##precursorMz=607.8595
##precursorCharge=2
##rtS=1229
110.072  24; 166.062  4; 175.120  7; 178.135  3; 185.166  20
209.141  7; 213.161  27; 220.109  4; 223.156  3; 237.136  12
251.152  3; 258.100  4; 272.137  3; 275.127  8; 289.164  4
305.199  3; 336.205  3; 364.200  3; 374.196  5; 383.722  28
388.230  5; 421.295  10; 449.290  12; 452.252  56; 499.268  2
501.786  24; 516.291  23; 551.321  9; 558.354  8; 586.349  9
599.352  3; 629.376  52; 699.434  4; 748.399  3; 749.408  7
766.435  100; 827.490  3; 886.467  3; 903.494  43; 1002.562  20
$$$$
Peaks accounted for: {"175.120": "y1 +R", "289.164": "y2 +N", "388.230": "y3 +V", "516.291": "y4 +Q", "629.376": "y5 +I", "766.435": "y6 +H", "383.722": "y6(2+)", "903.494": "y7 +H", "452.252": "y7(2+)", "1002.562": "y8 +V", "501.786": "y8(2+)", "551.321": "y9(2+) +V", "213.161": "b2 +LV", "449.290": "b4 +VH", "586.349": "b5 +H", "699.434": "b6 +I", "827.490": "b7 +Q", "272.137": "y2-17", "499.268": "y4-17", "749.408": "y6-17", "886.467": "y7-17", "185.166": "a2", "421.295": "a4", "558.354": "a5", "599.352": "precursor-17(2+)", "209.141": "VH-28 internal", "223.156": "HI-28 internal", "237.136": "VH internal", "251.152": "HI internal", "275.127": "HH internal", "336.205": "VVH internal", "374.196": "VHH internal", "110.072": "Imm-H"}
Possible peptides:
#1 LVVHHIQVNR (confident, 99%)
Modifications: none
Theoretical neutral mass: 1213.7044 Da
Error: +0.1 ppm
Matched intensity: 96%
Cleavages seen: 9 of 9
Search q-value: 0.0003
Protein's organism: Drosophila melanogaster
Measured neutral mass: 1213.704 Da

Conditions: The sample derives from Drosophila melanogaster. The sample: strain: Schneider 2 (S2) cells; material: cultured cells; medium: Sf-900II serum-free medium. The protease here was trypsin.